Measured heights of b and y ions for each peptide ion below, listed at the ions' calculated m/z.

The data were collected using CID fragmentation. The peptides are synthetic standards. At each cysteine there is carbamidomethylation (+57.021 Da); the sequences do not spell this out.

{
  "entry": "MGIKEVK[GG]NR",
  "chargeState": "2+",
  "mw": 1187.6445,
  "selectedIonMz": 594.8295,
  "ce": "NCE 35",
  "peaks": [[175.12, 1, "y1"], [189.07, 3, "b2"], [289.16, 7, "y2"], [302.15, 8, "b3"], [430.25, 5, "b4"], [444.26, 45, "y6^2"], [500.80, 22, "y7^2"], [529.31, 29, "y8^2"], [531.30, 36, "y3"], [559.29, 17, "b5"], [630.37, 54, "y4"], [658.36, 10, "b6"], [759.41, 100, "y5"], [887.51, 26, "y6"], [900.50, 6, "b7"], [1000.59, 1, "y7"], [1014.54, 4, "b8"], [1057.61, 3, "y8"]]
}

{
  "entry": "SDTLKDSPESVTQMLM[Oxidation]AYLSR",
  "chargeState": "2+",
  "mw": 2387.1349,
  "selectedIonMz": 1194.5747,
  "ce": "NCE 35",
  "peaks": [[375.24, 7, "y3"], [417.20, 7, "b4"], [538.30, 14, "y4"], [545.29, 7, "b5"], [609.34, 14, "y5"], [660.32, 50, "b6"], [747.35, 43, "b7"], [756.37, 21, "y6"], [869.45, 29, "y7"], [973.45, 29, "b9"], [986.48, 50, "y17^2"], [1000.50, 36, "y8"], [1043.02, 29, "y18^2"], [1060.48, 21, "b10"], [1064.00, 29, "b19^2"], [1093.55, 71, "y19^2"], [1107.52, 14, "b20^2"], [1128.55, 36, "y9"], [1151.06, 36, "y20^2"], [1159.55, 43, "b11"], [1229.60, 57, "y10"], [1260.60, 14, "b12"], [1328.67, 36, "y11"], [1388.65, 14, "b13"], [1415.70, 36, "y12"], [1519.69, 14, "b14"], [1544.74, 7, "y13"], [1632.78, 7, "b15"], [1641.80, 100, "y14"], [1728.83, 79, "y15"], [1779.81, 29, "b16"], [1843.86, 50, "y16"]]
}

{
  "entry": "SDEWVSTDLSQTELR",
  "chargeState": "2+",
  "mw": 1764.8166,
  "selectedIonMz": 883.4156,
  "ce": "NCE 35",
  "peaks": [[288.20, 4, "y2"], [332.11, 6, "b3"], [417.25, 6, "y3"], [423.74, 4, "y7^2"], [518.19, 38, "b4"], [531.77, 2, "y9^2"], [617.26, 29, "b5"], [646.35, 15, "y5"], [704.29, 12, "b6"], [717.86, 8, "y12^2"], [733.38, 42, "y6"], [782.39, 2, "y13^2"], [805.34, 8, "b7"], [839.90, 10, "y14^2"], [846.47, 25, "y7"], [920.36, 10, "b8"], [961.49, 23, "y8"], [1033.45, 15, "b9"], [1062.54, 23, "y9"], [1120.48, 8, "b10"], [1149.57, 100, "y10"], [1248.54, 35, "b11"], [1349.59, 8, "b12"], [1434.72, 8, "y12"], [1478.63, 6, "b13"], [1591.71, 4, "b14"]]
}

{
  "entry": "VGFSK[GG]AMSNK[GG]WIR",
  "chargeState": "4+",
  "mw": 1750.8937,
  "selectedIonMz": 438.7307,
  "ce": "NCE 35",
  "peaks": [[157.10, 6, "b2"], [175.12, 9, "y1"], [237.64, 3, "y3^2"], [288.20, 28, "y2"], [304.17, 4, "b3"], [317.17, 8, "b5^2"], [350.18, 6, "y7^3"], [352.69, 9, "b6^2"], [358.71, 7, "y4^2"], [373.86, 7, "y8^3"], [391.20, 8, "b4"], [415.74, 6, "y5^2"], [418.21, 10, "b7^2"], [426.88, 36, "b10^3"], [454.58, 9, "y9^3"], [459.25, 54, "y6^2"], [461.73, 1, "b8^2"], [474.28, 45, "y3"], [483.59, 22, "y10^3"], [488.91, 18, "b11^3"], [518.75, 3, "b9^2"], [524.77, 65, "y7^2"], [526.60, 10, "b12^3"], [532.61, 89, "y11^3"], [551.62, 100, "y12^3"], [560.29, 50, "y8^2"], [633.34, 4, "b5"], [639.82, 4, "b10^2"], [681.36, 2, "y9^2"], [704.37, 5, "b6"], [716.42, 4, "y4"], [724.88, 9, "y10^2"], [732.86, 2, "b11^2"], [917.50, 2, "y6"]]
}

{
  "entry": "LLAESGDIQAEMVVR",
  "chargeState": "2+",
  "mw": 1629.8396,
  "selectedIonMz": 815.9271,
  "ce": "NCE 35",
  "peaks": [[274.19, 19, "y2"], [298.21, 10, "b3"], [373.26, 40, "y3"], [427.26, 17, "b4"], [473.26, 6, "y8^2"], [504.30, 46, "y4"], [514.29, 25, "b5"], [530.78, 10, "y9^2"], [559.29, 4, "y10^2"], [571.31, 21, "b6"], [602.80, 19, "y11^2"], [633.34, 44, "y5"], [667.32, 31, "y12^2"], [686.34, 44, "b7"], [702.84, 100, "y13^2"], [704.38, 88, "y6"], [759.39, 29, "y14^2"], [799.42, 85, "b8"], [832.43, 100, "y7"], [927.48, 29, "b9"], [945.52, 42, "y8"], [998.52, 25, "b10"], [1060.55, 33, "y9"], [1117.57, 62, "y10"], [1127.56, 21, "b11"], [1204.60, 71, "y11"], [1258.60, 17, "b12"], [1333.64, 10, "y12"], [1357.67, 12, "b13"], [1404.68, 21, "y13"], [1456.74, 25, "b14"]]
}

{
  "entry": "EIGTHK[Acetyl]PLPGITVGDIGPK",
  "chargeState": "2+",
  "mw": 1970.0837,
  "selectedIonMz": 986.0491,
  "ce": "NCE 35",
  "peaks": [[301.19, 3, "y3"], [414.27, 17, "y4"], [529.30, 2, "y5"], [536.79, 14, "b10^2"], [538.26, 8, "b5"], [586.32, 5, "y6"], [632.37, 1, "y13^2"], [685.39, 3, "y7"], [708.37, 36, "b6"], [717.42, 5, "y14^2"], [779.42, 1, "b15^2"], [786.44, 20, "y8"], [805.42, 1, "b7"], [835.96, 1, "b16^2"], [836.48, 3, "y16^2"], [864.99, 13, "y17^2"], [899.52, 2, "y9"], [913.00, 2, "b18^2"], [918.50, 12, "b8"], [921.53, 11, "y18^2"], [956.54, 3, "y10"], [1053.59, 35, "y11"], [1072.58, 2, "b10"], [1166.68, 4, "y12"], [1185.66, 4, "b11"], [1263.73, 100, "y13"], [1385.78, 3, "b13"], [1433.84, 14, "y14"], [1557.83, 10, "b15"], [1670.91, 2, "b16"], [1671.94, 3, "y16"], [1727.93, 1, "b17"], [1728.96, 2, "y17"]]
}

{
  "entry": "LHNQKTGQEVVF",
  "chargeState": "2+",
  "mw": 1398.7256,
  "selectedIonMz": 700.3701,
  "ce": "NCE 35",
  "peaks": [[251.15, 10, "b2"], [265.15, 2, "y2"], [365.19, 2, "b3"], [454.25, 2, "y8^2"], [493.27, 7, "y4"], [518.76, 5, "b9^2"], [568.30, 40, "b10^2"], [617.83, 100, "b11^2"], [621.35, 5, "b5"], [643.83, 6, "y11^2"], [678.35, 2, "y6"], [722.39, 2, "b6"], [779.42, 3, "b7"], [907.49, 8, "y8"], [1035.55, 2, "y9"], [1036.52, 5, "b9"], [1135.59, 6, "b10"], [1149.59, 18, "y10"]]
}

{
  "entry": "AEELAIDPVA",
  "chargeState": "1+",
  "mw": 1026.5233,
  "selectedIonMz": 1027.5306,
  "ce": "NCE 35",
  "peaks": [[330.13, 1, "b3"], [401.20, 8, "y4"], [443.21, 7, "b4"], [514.25, 33, "b5"], [585.32, 5, "y6"], [627.33, 64, "b6"], [698.41, 8, "y7"], [742.36, 92, "b7"], [827.45, 4, "y8"], [839.41, 5, "b8"], [938.48, 100, "b9"], [956.49, 4, "y9"]]
}

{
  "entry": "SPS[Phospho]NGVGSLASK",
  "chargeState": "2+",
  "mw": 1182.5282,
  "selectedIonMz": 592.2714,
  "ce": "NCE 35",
  "peaks": [[185.09, 11, "b2"], [234.14, 12, "y2"], [305.18, 17, "y3"], [352.09, 2, "b3"], [359.71, 1, "y8^2"], [418.27, 14, "y4"], [466.13, 7, "b4"], [500.23, 22, "y10^2"], [505.30, 20, "y5"], [523.15, 5, "b5"], [548.76, 33, "y11^2"], [562.32, 100, "y6"], [622.22, 9, "b6"], [661.39, 23, "y7"], [718.41, 28, "y8"], [766.28, 2, "b8"], [832.45, 21, "y9"], [879.36, 2, "b9"], [950.40, 3, "b10"], [999.45, 10, "y10"], [1037.43, 2, "b11"]]
}

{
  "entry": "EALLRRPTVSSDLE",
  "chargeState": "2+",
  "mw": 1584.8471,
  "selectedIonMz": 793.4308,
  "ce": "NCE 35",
  "peaks": [[314.17, 2, "b3"], [562.33, 1, "b10^2"], [583.36, 2, "b5"], [605.85, 2, "b11^2"], [663.36, 100, "b12^2"], [719.90, 3, "b13^2"], [728.91, 6, "y13^2"], [739.46, 3, "b6"], [847.40, 2, "y8"], [1003.51, 2, "y9"]]
}

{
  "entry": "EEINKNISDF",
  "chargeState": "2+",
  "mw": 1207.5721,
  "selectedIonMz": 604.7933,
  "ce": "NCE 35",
  "peaks": [[259.09, 22, "b2"], [281.11, 83, "y2"], [368.15, 80, "y3"], [372.18, 9, "b3"], [421.22, 3, "b7^2"], [464.74, 3, "b8^2"], [475.75, 35, "y8^2"], [481.23, 16, "y4"], [486.22, 7, "b4"], [522.25, 100, "b9^2"], [540.27, 6, "y9^2"], [595.27, 39, "y5"], [614.31, 6, "b5"], [723.37, 41, "y6"], [728.36, 7, "b6"], [837.41, 77, "y7"], [841.44, 75, "b7"], [928.47, 48, "b8"], [950.49, 39, "y8"], [1043.50, 23, "b9"]]
}

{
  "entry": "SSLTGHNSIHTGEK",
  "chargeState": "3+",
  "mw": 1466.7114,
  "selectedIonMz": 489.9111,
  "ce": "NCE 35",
  "peaks": [[147.11, 3, "y1"], [175.07, 6, "b2"], [286.15, 4, "y5^2"], [288.16, 1, "b3"], [333.18, 2, "y3"], [389.20, 4, "b4"], [434.22, 6, "y4"], [443.22, 3, "y8^2"], [449.22, 2, "b9^2"], [511.75, 11, "y9^2"], [517.75, 5, "b10^2"], [540.27, 37, "y10^2"], [568.28, 2, "b11^2"], [571.28, 13, "y5"], [583.28, 2, "b6"], [590.79, 61, "y11^2"], [647.33, 100, "y12^2"], [661.31, 16, "b13^2"], [684.37, 1, "y6"], [690.85, 11, "y13^2"], [771.40, 2, "y7"], [784.36, 2, "b8"], [885.44, 3, "y8"], [897.44, 2, "b9"]]
}

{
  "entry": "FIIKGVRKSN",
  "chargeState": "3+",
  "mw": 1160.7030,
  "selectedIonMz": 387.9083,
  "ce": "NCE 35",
  "peaks": [[261.16, 10, "b2"], [330.69, 3, "y6^2"], [374.24, 1, "b3"], [394.74, 5, "y7^2"], [451.28, 100, "y8^2"], [471.82, 2, "b8^2"], [507.82, 11, "y9^2"], [515.33, 2, "b9^2"], [660.38, 5, "y6"]]
}